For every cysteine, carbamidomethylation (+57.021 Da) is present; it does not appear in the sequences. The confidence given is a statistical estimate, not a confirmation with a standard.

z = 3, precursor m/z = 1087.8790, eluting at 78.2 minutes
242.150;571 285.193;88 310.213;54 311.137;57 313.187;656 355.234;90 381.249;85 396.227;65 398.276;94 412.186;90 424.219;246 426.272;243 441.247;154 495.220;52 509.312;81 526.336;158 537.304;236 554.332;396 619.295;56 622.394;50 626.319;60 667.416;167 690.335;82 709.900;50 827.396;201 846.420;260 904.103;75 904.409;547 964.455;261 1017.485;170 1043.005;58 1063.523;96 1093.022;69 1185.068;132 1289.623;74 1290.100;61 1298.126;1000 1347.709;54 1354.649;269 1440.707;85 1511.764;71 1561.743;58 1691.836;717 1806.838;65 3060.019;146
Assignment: LQAAGILPEGQTLYDPESTTIVHHANQAMR (highly likely)
PTMs: none
Calculated monoisotopic mass: 3260.6248 Da
Backbone bonds with an ion: 12 of 29
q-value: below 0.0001
Taxon: Paracoccus denitrificans
Stretches of unproven order: L1-Q2, A4-G5, P8-E9, G10-D15, P16-I21, N26-R30
Annotation: {"b_2": 242.15, "a_3": 285.19, "b_3": 313.19, "internal-AGIL": 355.23, "internal-GILP": 381.25, "internal-PEGQ": 412.19, "b_5-NH3": 424.22, "b_5": 441.25, "a_6": 526.34, "b_6-NH3": 537.30, "b_6": 554.33, "y_5": 619.30, "internal-PEGQTL": 626.32, "b_7": 667.42, "y_6": 690.34, "y_7": 827.40, "y_15++": 846.42, "y_8": 964.46, "y_9": 1063.52, "y_21++": 1185.07, "y_23++": 1298.13, "y_24++": 1354.65, "y_15": 1691.84}

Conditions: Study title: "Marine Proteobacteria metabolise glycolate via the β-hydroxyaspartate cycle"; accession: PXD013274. The sample was obtained from Paracoccus denitrificans PD1222. Sample details: strain: PD1222; material: cells; time: mid-exponential phase; extract: SDS lysate, tryptic peptides (SP3). Digestion protease: trypsin. The instrument in this experiment was Q Exactive.